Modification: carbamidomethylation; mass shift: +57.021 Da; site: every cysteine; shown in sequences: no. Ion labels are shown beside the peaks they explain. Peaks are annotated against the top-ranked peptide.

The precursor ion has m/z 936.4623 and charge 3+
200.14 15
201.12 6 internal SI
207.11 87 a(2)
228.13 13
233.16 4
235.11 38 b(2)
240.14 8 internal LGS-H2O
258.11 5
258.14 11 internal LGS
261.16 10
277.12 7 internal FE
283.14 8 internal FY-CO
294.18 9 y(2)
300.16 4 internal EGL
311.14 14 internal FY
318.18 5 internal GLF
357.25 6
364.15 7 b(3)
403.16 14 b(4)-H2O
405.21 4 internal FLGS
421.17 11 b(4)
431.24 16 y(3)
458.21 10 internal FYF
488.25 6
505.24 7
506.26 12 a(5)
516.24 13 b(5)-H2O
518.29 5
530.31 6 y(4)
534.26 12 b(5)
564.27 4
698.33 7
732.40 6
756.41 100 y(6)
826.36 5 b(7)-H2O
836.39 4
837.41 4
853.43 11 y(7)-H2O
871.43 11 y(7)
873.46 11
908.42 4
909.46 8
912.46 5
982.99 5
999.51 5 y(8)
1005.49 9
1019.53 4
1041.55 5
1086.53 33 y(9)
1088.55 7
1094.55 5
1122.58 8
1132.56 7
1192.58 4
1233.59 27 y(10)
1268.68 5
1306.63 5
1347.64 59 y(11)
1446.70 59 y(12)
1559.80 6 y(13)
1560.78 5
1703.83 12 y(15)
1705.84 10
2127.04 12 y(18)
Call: SFEGLFYFLGSIVNFSQDPEVHFK (prob. 99%)
Precursor mass error: +0.3 ppm | Share of listed intensity explained: 76% | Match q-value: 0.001 | Measured neutral mass: 2806.365 Da | Order taken from the database: S1-F2, Y7-L9, G10-S11, P19-E20, F23-K24

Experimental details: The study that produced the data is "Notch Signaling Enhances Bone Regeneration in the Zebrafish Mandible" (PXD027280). Organism: Danio rerio. Experimental condition: material: regenerating mandible tissue. Digestion was done with trypsin. Spectrometer: Q Exactive HF. Fragment peaks have been charge-reduced to 1+ wherever their charge could be determined.